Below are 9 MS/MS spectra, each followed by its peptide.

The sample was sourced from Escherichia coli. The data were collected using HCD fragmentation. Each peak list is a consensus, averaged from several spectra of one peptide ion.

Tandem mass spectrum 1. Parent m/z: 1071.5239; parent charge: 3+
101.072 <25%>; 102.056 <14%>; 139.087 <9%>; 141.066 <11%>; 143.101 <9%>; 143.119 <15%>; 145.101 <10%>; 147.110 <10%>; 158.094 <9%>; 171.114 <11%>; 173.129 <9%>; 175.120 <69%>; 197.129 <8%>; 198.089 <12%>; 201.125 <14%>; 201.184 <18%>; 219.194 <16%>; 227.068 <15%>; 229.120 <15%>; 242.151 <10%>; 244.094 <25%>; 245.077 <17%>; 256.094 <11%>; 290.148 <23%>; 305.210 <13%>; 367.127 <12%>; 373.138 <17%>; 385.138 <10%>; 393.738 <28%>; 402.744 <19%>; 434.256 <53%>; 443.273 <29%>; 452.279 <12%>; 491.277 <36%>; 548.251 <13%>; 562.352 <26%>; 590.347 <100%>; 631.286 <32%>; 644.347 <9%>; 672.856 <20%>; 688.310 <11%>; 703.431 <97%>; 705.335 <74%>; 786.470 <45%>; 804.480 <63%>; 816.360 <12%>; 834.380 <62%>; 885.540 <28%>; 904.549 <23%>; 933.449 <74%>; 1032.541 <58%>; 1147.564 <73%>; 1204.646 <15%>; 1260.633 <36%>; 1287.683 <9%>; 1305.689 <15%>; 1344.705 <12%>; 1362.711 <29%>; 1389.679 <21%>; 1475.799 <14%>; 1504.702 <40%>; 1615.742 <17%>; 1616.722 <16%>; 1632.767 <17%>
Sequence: [iTRAQ8plex]-EGVITVEDGTGLQDELDVVEGMQFDRG (0.90)
Modified residues: an iTRAQ 8-plex tag on the N-terminus; Calculated monoisotopic mass: 3211.5498 Da
Assigned peaks:
* 101.072 = Q immonium
* 102.056 = E immonium
* 305.210 = cleaved tag
* 373.138 = internal QDE
* 434.256 = b1
* 491.277 = b2
* 562.352 = a3
* 590.347 = b3
* 703.431 = b4
* 786.470 = b5-H2O
* 804.480 = b5
* 885.540 = b6-H2O
* 1204.646 = b9
* 1287.683 = b10-H2O
* 1305.689 = b10
* 1344.705 = b11-H2O
* 1362.711 = b11
* 1475.799 = b12

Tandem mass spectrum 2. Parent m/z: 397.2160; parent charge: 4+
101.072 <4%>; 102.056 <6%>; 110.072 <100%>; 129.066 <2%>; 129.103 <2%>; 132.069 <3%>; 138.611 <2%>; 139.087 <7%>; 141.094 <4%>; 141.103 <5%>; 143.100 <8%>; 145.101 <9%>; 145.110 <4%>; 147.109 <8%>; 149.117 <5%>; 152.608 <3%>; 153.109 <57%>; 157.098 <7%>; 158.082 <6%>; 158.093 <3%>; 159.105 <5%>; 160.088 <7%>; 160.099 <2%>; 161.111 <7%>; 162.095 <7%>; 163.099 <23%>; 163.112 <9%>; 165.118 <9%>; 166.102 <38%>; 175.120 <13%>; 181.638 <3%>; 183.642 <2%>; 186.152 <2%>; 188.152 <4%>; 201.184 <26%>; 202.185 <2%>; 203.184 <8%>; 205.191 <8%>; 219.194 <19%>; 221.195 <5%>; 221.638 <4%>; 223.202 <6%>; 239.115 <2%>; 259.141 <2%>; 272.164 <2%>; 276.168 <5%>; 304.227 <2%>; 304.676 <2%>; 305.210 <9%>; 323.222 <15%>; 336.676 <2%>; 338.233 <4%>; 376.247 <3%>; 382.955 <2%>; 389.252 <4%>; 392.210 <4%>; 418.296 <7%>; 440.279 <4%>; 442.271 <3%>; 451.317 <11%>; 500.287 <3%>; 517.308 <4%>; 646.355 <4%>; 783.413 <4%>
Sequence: [iTRAQ8plex]-HTM[Oxidation]IHEQITR (0.99)
Modified residues: an iTRAQ 8-plex tag on the N-terminus and oxidation on M3; Calculated monoisotopic mass: 1584.8349 Da
Assigned peaks:
* 101.072 = Q immonium
* 102.056 = E immonium
* 110.072 = H immonium
* 158.093 = y1-NH3
* 175.120 = y1
* 221.638 = b1^2
* 259.141 = y2-NH3
* 272.164 = b2^2
* 276.168 = y2
* 305.210 = cleaved tag
* 336.676 = b3-H2O^2
* 389.252 = y3
* 392.210 = y6^2
* 442.271 = b1
* 500.287 = y4-NH3
* 517.308 = y4
* 646.355 = y5
* 783.413 = y6

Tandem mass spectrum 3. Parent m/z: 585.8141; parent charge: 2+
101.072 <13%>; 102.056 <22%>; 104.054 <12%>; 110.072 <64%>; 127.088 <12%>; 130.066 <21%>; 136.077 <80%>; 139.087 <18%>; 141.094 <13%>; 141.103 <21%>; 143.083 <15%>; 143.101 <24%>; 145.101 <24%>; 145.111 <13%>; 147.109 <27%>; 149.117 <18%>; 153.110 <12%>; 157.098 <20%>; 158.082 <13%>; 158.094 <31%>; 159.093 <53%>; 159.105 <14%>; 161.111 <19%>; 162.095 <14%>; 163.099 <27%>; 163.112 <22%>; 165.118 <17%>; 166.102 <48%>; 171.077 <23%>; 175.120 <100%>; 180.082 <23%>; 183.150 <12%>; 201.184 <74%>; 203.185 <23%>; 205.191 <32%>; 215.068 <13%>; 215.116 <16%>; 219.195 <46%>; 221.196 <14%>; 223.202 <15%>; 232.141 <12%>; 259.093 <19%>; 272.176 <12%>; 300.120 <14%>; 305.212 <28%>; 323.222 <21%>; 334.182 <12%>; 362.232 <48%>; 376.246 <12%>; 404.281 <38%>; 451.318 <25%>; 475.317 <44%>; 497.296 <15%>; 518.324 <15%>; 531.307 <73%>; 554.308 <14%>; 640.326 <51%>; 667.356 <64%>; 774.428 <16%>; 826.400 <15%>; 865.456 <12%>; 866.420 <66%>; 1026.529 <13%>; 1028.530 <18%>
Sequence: [iTRAQ8plex]-GYDWLGR (0.99)
Modified residues: an iTRAQ 8-plex tag on the N-terminus; Calculated monoisotopic mass: 1169.6136 Da
Assigned peaks:
* 136.077 = Y immonium
* 158.094 = y1-NH3
* 159.093 = W immonium
* 175.120 = y1
* 215.116 = y2-NH3
* 232.141 = y2
* 305.212 = cleaved tag
* 362.232 = b1
* 497.296 = a2
* 531.307 = y4
* 640.326 = b3
* 826.400 = b4

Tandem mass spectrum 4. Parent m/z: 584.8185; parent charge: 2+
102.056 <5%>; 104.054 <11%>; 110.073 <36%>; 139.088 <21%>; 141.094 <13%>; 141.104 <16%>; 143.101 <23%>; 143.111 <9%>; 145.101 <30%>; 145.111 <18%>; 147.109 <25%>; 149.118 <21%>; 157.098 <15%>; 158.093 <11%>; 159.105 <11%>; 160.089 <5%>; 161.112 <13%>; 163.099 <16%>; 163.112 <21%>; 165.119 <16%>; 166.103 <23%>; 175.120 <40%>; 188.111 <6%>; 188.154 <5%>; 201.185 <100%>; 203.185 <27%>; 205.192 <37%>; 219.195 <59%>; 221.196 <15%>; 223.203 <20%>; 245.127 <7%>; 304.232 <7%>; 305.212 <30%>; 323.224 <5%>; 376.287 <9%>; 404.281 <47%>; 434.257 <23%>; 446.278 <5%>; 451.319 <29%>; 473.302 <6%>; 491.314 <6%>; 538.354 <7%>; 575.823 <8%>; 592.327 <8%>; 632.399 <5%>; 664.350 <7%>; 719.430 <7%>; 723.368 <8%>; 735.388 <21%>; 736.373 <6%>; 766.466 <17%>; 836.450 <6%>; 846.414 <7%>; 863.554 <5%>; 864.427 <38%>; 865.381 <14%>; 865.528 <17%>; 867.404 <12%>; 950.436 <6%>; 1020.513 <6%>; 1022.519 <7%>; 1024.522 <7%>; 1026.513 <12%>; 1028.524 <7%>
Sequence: [iTRAQ8plex]-EASMLASR (0.90)
Modified residues: an iTRAQ 8-plex tag on the N-terminus; Calculated monoisotopic mass: 1167.6225 Da
Assigned peaks:
* 102.056 = E immonium
* 104.054 = M immonium
* 158.093 = y1-NH3
* 175.120 = y1
* 245.127 = y2-NH3
* 305.212 = cleaved tag
* 434.257 = b1
* 446.278 = y4
* 575.823 = precursor-H2O^2
* 592.327 = b3
* 664.350 = y6
* 723.368 = b4
* 735.388 = y7
* 836.450 = b5

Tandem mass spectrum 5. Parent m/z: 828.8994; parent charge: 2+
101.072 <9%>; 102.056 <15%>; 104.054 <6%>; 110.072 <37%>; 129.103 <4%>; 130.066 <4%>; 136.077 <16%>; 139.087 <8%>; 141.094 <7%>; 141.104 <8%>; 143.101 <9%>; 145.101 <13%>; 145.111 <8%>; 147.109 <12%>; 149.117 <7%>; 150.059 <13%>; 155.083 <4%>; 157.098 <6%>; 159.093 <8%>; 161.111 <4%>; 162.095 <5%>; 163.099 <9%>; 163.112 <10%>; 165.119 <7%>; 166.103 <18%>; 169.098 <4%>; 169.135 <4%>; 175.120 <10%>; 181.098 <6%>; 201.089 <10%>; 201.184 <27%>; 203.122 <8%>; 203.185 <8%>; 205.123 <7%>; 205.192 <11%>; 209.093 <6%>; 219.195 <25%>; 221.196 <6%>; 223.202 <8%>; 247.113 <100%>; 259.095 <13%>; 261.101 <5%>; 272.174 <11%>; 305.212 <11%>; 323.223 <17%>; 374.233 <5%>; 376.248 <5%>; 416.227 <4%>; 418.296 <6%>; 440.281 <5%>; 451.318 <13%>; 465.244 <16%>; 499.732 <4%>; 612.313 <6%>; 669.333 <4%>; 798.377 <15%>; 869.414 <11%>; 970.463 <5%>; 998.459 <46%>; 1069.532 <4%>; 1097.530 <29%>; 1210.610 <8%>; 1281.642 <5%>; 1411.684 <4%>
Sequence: [iTRAQ8plex]-C[Carbamidomethyl]FGEAEVIAEPM (0.99)
Modified residues: an iTRAQ 8-plex tag on the N-terminus and carbamidomethylation on C1; Calculated monoisotopic mass: 1655.7842 Da
Assigned peaks:
* 102.056 = E immonium
* 104.054 = M immonium
* 150.059 = y1
* 247.113 = y2
* 305.212 = cleaved tag
* 465.244 = b1
* 612.313 = b2
* 669.333 = b3
* 798.377 = b4
* 869.414 = b5
* 970.463 = y9-H2O
* 998.459 = b6
* 1069.532 = a7
* 1097.530 = b7
* 1210.610 = b8
* 1281.642 = b9

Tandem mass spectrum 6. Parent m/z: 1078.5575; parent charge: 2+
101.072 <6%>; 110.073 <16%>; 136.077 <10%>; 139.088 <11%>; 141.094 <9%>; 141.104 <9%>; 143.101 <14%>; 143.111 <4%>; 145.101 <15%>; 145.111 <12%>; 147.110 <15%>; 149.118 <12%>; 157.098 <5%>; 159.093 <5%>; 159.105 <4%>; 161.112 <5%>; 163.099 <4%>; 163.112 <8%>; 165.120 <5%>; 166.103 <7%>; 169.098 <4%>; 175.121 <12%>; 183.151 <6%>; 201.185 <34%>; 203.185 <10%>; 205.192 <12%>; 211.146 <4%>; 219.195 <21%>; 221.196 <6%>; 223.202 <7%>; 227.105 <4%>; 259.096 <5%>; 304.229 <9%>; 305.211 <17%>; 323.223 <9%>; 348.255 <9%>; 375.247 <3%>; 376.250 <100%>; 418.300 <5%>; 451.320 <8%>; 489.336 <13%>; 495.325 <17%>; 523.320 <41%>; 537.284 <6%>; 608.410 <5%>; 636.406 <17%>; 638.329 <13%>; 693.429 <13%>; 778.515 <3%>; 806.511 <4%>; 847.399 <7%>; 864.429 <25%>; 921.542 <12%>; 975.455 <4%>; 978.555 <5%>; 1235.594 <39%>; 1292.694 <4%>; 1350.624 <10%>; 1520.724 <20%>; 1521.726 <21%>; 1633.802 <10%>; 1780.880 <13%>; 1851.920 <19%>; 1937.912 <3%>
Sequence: [iTRAQ8plex]-AFIGIDGWQPETGFTGR (0.99)
Modified residues: an iTRAQ 8-plex tag on the N-terminus; Calculated monoisotopic mass: 2155.1005 Da
Assigned peaks:
* 101.072 = Q immonium
* 159.093 = W immonium
* 175.121 = y1
* 227.105 = internal PE
* 305.211 = cleaved tag
* 348.255 = a1
* 376.250 = b1
* 495.325 = a2
* 523.320 = b2
* 537.284 = y5
* 608.410 = a3
* 636.406 = b3
* 638.329 = y6
* 693.429 = b4
* 778.515 = a5
* 806.511 = b5
* 847.399 = y8-NH3
* 864.429 = y8
* 921.542 = b6
* 975.455 = y9-NH3
* 978.555 = b7
* 1235.594 = y11
* 1292.694 = b9
* 1350.624 = y12
* 1520.724 = y14
* 1521.726 = y14+i
* 1633.802 = y15
* 1780.880 = y16

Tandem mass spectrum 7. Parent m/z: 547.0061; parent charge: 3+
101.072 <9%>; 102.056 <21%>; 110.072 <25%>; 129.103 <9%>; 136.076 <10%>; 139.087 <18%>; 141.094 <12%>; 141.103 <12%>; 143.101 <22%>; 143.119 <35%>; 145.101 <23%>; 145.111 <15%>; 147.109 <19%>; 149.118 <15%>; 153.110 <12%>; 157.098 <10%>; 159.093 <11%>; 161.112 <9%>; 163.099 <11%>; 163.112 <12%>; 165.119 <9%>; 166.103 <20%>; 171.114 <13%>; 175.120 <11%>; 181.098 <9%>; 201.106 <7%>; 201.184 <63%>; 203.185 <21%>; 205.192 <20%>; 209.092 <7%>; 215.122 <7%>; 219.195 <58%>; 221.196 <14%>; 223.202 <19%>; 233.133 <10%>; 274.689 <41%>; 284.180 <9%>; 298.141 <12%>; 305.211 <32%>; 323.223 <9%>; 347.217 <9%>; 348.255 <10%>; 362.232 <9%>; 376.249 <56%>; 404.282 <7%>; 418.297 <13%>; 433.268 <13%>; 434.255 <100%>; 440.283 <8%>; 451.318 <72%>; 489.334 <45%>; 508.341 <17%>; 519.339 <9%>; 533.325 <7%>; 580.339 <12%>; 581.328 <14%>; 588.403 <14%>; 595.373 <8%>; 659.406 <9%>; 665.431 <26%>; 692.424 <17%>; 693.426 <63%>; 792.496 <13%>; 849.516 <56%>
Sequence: [iTRAQ8plex]-AIGFVGIEPK[iTRAQ8plex] (0.99)
Modified residues: an iTRAQ 8-plex tag on the N-terminus and an iTRAQ 8-plex tag on K10; Calculated monoisotopic mass: 1637.9966 Da
Assigned peaks:
* 102.056 = E immonium
* 274.689 = y2^2
* 305.211 = cleaved tag
* 348.255 = a1
* 376.249 = b1
* 451.318 = y1
* 489.334 = b2
* 659.406 = y3-H2O
* 665.431 = a4
* 693.426 = b4
* 792.496 = b5
* 849.516 = b6

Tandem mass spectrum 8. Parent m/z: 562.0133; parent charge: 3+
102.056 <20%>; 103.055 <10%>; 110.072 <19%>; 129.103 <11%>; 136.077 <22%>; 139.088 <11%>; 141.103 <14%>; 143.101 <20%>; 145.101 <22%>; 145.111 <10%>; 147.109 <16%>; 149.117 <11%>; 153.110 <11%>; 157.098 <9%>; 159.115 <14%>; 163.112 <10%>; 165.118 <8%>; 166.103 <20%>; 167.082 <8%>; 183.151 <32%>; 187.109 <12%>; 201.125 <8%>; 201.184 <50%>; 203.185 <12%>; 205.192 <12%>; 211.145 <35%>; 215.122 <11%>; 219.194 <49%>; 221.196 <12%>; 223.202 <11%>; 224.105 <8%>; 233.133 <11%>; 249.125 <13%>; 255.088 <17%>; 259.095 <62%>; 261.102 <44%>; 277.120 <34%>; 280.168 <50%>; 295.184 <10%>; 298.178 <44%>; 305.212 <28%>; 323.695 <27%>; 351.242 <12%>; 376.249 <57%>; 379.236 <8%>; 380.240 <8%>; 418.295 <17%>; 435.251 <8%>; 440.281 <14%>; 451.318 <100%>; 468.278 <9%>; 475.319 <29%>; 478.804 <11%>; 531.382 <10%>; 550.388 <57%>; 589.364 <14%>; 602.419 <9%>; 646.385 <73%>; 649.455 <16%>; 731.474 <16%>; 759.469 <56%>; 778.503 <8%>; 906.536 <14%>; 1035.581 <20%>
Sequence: [iTRAQ8plex]-AVNGLFEVVK[iTRAQ8plex] (0.99)
Modified residues: an iTRAQ 8-plex tag on the N-terminus and an iTRAQ 8-plex tag on K10; Calculated monoisotopic mass: 1683.0181 Da
Assigned peaks:
* 102.056 = E immonium
* 305.212 = cleaved tag
* 376.249 = b1
* 451.318 = y1
* 475.319 = b2
* 550.388 = y2
* 589.364 = b3
* 646.385 = b4
* 649.455 = y3
* 731.474 = a5
* 759.469 = b5
* 778.503 = y4
* 906.536 = b6
* 1035.581 = b7

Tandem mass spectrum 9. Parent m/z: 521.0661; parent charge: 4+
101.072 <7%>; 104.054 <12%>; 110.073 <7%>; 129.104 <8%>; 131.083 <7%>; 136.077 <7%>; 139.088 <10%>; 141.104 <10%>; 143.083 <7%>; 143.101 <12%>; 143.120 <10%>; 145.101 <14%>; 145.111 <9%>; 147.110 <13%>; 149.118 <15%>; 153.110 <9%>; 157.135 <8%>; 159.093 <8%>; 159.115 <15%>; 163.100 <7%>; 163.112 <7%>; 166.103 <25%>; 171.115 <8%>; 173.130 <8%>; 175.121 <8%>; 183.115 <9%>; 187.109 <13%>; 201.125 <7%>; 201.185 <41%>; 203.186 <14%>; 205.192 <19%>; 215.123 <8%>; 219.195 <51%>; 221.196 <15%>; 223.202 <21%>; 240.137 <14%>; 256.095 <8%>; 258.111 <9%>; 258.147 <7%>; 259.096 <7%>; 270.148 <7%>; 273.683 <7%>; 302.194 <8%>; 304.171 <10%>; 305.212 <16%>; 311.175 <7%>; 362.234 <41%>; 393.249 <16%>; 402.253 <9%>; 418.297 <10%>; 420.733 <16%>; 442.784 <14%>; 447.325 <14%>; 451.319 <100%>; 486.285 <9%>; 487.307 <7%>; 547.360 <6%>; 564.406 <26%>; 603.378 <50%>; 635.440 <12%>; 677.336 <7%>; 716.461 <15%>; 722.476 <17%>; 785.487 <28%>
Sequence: [iTRAQ8plex]-GIAGLSVAADSLSAIK[iTRAQ8plex] (0.99)
Modified residues: an iTRAQ 8-plex tag on the N-terminus and an iTRAQ 8-plex tag on K16; Calculated monoisotopic mass: 2080.2353 Da
Assigned peaks:
* 240.137 = internal GLS-H2O
* 258.111 = internal AAD
* 258.147 = internal GLS
* 305.212 = cleaved tag
* 362.234 = b1
* 447.325 = a2
* 451.319 = y1
* 564.406 = y2
* 603.378 = b4
* 635.440 = y3
* 716.461 = b5
* 722.476 = y4
* 785.487 = b6-H2O